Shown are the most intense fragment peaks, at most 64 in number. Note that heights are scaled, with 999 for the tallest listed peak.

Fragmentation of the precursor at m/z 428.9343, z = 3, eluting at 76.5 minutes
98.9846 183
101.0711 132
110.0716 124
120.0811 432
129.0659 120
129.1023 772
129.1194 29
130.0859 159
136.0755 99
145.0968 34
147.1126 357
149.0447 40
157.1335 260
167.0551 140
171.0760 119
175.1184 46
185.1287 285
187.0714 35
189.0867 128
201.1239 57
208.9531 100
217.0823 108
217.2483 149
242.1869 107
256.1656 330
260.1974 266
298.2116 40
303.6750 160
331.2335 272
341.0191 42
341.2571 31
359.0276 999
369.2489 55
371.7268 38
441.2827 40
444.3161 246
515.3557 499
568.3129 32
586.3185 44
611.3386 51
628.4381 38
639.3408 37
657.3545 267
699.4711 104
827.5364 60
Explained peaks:
147.1126  y1 +K
260.1974  y2 +L
331.2335  y3 +A
444.3161  y4 +L
515.3557  y5 +A
628.4381  y6 +I
699.4711  y7 +A
827.5364  y8 +Q
217.0823  b2 +TD
586.3185  b5 +LKQ
657.3545  b6 +A
129.1023  y1-H2O
130.0859  y1-NH3
242.1869  y2-H2O
568.3129  b5-H2O
639.3408  b6-H2O
189.0867  a2
256.1656  internal AIA
298.2116  internal IAL
369.2489  internal AIAL
441.2827  internal LKQA
101.0711  imm Q
Possible peptides: {"TDLKQAIALALK": "very high"}
Mods: none
Molecular formula: C58H105N15O17
Calculated mass: 1283.7813 Da
Intensity explained: 53%
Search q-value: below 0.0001
Organism: Streptococcus mutans
Measured neutral mass: 1283.781 Da

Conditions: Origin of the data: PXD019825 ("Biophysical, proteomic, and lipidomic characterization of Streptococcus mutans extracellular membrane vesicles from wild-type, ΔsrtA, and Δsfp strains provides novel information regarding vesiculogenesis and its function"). Source species: Streptococcus mutans serotype C. Protein cleavage by trypsin. Measurements were performed with Q Exactive HF as the instrument.